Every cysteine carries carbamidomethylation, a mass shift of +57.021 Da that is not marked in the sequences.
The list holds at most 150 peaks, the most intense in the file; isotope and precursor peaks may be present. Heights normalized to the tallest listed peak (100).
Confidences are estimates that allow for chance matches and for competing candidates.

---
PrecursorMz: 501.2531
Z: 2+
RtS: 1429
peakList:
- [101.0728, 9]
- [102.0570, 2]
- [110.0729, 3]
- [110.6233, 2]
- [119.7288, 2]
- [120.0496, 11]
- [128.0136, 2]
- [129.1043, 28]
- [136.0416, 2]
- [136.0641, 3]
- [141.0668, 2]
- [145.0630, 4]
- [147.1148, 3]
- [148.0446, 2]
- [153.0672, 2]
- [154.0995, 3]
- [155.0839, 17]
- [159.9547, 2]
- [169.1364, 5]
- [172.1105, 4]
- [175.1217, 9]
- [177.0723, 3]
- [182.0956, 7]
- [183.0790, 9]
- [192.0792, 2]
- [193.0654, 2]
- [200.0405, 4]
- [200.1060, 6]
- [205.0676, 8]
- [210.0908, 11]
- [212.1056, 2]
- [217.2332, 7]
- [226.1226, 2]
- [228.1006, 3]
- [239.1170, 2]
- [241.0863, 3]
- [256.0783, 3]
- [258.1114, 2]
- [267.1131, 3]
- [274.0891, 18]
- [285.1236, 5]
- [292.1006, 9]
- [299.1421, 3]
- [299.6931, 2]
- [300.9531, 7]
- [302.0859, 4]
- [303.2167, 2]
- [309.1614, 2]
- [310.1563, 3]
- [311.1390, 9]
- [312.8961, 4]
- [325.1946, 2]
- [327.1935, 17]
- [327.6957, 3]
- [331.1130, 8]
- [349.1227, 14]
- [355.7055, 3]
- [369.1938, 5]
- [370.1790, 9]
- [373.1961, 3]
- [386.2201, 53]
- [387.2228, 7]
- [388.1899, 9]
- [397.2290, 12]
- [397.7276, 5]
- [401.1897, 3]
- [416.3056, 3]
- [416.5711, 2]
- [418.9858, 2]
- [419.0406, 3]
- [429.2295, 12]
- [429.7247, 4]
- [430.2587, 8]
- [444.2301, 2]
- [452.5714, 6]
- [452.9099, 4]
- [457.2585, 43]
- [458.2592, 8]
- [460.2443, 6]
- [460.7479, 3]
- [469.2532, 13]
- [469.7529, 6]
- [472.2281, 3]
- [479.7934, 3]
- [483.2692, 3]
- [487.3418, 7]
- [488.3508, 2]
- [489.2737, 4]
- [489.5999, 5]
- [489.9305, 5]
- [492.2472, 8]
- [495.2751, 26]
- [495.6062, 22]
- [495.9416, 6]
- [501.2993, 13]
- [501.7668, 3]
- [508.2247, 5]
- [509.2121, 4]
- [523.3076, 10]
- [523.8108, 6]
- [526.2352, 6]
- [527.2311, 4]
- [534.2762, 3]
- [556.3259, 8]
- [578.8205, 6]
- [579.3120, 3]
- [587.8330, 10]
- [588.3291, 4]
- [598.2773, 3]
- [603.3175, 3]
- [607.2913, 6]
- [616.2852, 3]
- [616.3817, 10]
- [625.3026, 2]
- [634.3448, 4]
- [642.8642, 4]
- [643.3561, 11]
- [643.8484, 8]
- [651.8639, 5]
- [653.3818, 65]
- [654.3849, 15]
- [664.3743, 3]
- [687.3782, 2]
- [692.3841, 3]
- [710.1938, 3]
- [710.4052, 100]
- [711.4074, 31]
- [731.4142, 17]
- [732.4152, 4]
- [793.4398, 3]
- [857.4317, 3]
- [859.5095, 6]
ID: GSM[+15.9949]GPVAPNR
Confidence: 99%
Chemical formula: C40H68N14O14S; Monoisotopic mass: 1000.4760 Da; Explained intensity: 50%; Cleavages seen: 7 of 9; Observed mass: 1000.492 Da; Specificity: one end was not made by the enzyme
Peak annotations: 710.4052 = y7; 653.3818 = y6; 386.2201 = y3; 457.2585 = y4; 711.4074 = y7 isotope; 274.0891 = b3-H2O; 155.0839 = GP internal; 327.1935 = y6++; 654.3849 = y6 isotope; 349.1227 = b4; 469.2532 = precursor-CH4SO++; 429.2295 = y8++; 175.1217 = y1; 292.1006 = b3; 556.3259 = y5; 492.2472 = precursor-H2O++; 331.1130 = b4-H2O; 205.0676 = M[+15.9949]G internal; 458.2592 = y4 isotope; 387.2228 = y3 isotope; 469.7529 = precursor-CH4SO++ isotope; 369.1938 = y3-NH3; 285.1236 = b4-CH4SO; 527.2311 = b6-H2O; 145.0630 = b2; 793.4398 = y8-CH4SO; 355.7055 = y7++; 177.0723 = M[+15.9949]G-CO internal; 598.2773 = b7-H2O; 401.1897 = M[+15.9949]GPV internal; 228.1006 = b3-CH4SO; 327.6957 = y6++ isotope; 616.2852 = b7; 212.1056 = PN internal; 325.1946 = GPVA internal

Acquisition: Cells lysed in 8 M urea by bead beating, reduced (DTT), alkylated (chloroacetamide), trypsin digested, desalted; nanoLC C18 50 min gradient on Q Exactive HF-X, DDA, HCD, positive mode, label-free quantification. Sample details: material: bacterial cells; medium: meat simulation medium; time: exponential growth phase. The sample was digested using trypsin. The spectra come from Q Exactive HF-X, and fragmentation was by HCD.